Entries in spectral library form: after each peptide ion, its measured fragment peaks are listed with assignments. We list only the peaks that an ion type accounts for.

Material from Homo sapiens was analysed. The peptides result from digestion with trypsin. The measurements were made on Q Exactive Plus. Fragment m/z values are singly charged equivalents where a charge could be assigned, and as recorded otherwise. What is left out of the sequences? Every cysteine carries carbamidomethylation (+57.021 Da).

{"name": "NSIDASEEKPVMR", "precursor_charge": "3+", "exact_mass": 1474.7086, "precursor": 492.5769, "peaks": [[102.0552, 13, "E immonium"], [174.0873, 16, "a2"], [175.1190, 9, "y1"], [202.0821, 13, "b2"], [502.2790, 35, "y4"], [975.4958, 21, "y8"], [1046.5294, 33, "y9"], [1161.5562, 100, "y10"], [1274.6407, 39, "y11"], [1361.6663, 15, "y12"]]}
Conf.: very high, 99%